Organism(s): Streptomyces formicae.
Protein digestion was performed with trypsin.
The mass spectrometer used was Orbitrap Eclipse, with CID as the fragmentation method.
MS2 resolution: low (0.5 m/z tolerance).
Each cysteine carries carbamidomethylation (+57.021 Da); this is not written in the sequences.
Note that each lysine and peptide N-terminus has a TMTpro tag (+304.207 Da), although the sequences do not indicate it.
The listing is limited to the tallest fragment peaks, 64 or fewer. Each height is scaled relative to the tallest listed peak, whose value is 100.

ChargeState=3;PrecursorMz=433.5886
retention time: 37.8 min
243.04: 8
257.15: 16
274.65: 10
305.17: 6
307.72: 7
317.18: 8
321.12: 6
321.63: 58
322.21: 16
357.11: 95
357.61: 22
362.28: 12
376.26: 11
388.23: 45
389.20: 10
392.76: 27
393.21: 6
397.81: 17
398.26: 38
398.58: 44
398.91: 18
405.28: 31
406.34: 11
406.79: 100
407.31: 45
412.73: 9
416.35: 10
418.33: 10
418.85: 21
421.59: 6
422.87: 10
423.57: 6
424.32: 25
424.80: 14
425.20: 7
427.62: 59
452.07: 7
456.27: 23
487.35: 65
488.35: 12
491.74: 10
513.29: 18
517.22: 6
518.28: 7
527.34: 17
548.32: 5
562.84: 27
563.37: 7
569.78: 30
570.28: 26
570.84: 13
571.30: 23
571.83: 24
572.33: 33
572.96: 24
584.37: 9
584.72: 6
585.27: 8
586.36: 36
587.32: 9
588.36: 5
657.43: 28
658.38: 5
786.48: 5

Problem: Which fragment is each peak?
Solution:
y3 +AAR: 317.18
y4 +A: 388.23
y5 +V: 487.35
y6 +V: 586.36
y7 +A: 657.43
y8 +E: 786.48
b1 +A: 376.26
b2 +H: 513.29
b2++: 257.15
b3++ +E: 321.63
b4++ +A: 357.11
b5++ +V: 406.79
b6++ +V: 456.27
b7++ +A: 491.74
b8++ +A: 527.34
b9++ +A: 562.84
b5-H2O++: 397.81
b8-H2O++: 518.28
p-H2O+++: 427.62
y4 isotope: 389.20
y5 isotope: 488.35
y6 isotope: 587.32
y7 isotope: 658.38

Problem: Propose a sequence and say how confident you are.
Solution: AHEAVVAAAR
ID confidence: 0.99

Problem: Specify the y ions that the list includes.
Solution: y3, y4, y5, y6, y7 and y8.

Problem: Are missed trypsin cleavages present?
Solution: The peptide contains none.

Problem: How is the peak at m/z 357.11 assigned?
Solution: m/z 357.11, ion b4++, the first 4 residues (AHEA), charge 2+.

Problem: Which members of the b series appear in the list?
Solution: b1, b2, b3, b4, b5, b6, b7, b8 and b9.